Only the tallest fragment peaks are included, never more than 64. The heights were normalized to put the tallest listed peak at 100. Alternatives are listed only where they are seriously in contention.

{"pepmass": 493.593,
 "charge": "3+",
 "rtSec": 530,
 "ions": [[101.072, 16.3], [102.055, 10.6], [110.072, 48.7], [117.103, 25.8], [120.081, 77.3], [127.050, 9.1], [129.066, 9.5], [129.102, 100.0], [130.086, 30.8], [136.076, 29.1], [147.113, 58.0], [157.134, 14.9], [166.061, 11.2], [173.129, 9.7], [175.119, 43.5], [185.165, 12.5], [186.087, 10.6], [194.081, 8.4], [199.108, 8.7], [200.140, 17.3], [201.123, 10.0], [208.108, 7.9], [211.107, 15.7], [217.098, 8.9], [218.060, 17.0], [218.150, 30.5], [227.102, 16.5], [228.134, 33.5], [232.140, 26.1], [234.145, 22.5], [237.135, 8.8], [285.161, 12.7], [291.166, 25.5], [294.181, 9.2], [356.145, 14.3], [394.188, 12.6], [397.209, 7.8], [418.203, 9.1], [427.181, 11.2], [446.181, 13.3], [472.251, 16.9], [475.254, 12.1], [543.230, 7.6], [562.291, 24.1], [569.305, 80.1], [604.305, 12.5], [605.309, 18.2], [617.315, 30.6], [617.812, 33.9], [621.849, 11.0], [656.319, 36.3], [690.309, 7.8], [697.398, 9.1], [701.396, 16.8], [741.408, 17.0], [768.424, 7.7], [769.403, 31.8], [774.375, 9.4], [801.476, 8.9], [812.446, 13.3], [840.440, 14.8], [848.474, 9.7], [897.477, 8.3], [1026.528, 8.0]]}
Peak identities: imm. Q 101.072, imm. E 102.055, y(1) 175.119, a(2) 200.140, b(2)-NH3 211.107, b(2) 228.134, PEE internal 356.145, PEEA internal 427.181, y(4) 472.251, y(10)²⁺ 562.291, y(5) 569.305, y(11)-H2O²⁺ 617.315, y(11)-NH3²⁺ 617.812, y(6) 697.398, y(8) 897.477, y(9) 1026.528
What it could be:
1. VQQPEEAKPPAER [confident]
Molecular formula: C63H103N19O22
Matched intensity: 28%
Protein match: Uncharacterized protein (CHLRE_03g153700v5, A0A2K3DVV8)
Location: 23-35
Species: Chlamydomonas reinhardtii
Neutral mass: 1477.757 Da

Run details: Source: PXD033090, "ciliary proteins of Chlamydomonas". Taxonomy: Chlamydomonas reinhardtii. The study asks how different transition zone proteins control the protein composition of cilia in Chlamydomonas reinhardtii. Cilia were isolated from wild type and three transition zone mutants (tctn1, cep290, nphp4) and profiled by label-free proteomics. Sample details: strain: 21gr (CC-1690, mt+); genotype: wild type; material: cilia. Digestion enzyme: trypsin. Fragmentation: HCD; instrument: Q Exactive HF.